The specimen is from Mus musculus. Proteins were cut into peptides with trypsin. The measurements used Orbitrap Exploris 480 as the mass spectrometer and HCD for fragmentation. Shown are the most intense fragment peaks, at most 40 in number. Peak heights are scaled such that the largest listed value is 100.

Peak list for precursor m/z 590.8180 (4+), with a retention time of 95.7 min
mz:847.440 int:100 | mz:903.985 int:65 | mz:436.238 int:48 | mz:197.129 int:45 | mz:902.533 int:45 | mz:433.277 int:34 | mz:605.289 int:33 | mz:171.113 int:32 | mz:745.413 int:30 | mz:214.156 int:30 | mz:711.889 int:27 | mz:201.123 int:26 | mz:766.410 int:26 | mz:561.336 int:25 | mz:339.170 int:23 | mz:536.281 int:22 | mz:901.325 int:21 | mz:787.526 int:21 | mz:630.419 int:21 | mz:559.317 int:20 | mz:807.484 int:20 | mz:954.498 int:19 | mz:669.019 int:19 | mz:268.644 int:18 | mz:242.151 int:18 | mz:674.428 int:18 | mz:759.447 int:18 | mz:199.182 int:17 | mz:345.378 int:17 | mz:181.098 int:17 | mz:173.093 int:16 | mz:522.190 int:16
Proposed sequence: QINPTLGSQEDFKDLLQSAKK (0.90)
PTMs: none | Formula: C103H170N28O35 | Theoretical neutral mass: 2359.2383 Da | Precursor mass error: +1.9 ppm | Bond coverage: 9 of 20 | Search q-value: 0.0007 | Source protein: Amino acid transporter heavy chain SLC3A2 (Slc3a2, P10852) | Location: 172-192 | Organism: Mus musculus | Neutral mass: 2359.243 Da | Residues the ladder does not order: Q1-I2, G7-K13, D14-L15, S18-K21
Interpreted peaks:
mz:847.440 int:100 (y15++) | mz:903.985 int:65 (y16++) | mz:436.238 int:48 (none) | mz:197.129 int:45 (none) | mz:902.533 int:45 (y8) | mz:433.277 int:34 (y4) | mz:605.289 int:33 (none) | mz:171.113 int:32 (LG internal) | mz:745.413 int:30 (none) | mz:214.156 int:30 (a2) | mz:711.889 int:27 (none) | mz:201.123 int:26 (none) | mz:766.410 int:26 (y13-H2O++) | mz:561.336 int:25 (y5) | mz:339.170 int:23 (b3-NH3) | mz:536.281 int:22 (b5-H2O) | mz:901.325 int:21 (none) | mz:787.526 int:21 (none) | mz:630.419 int:21 (none) | mz:559.317 int:20 (none) | mz:807.484 int:20 (none) | mz:954.498 int:19 (y17++) | mz:669.019 int:19 (y18+++) | mz:268.644 int:18 (none) | mz:242.151 int:18 (b2) | mz:674.428 int:18 (y6) | mz:759.447 int:18 (none) | mz:199.182 int:17 (none) | mz:345.378 int:17 (none) | mz:181.098 int:17 (none) | mz:173.093 int:16 (none) | mz:522.190 int:16 (none)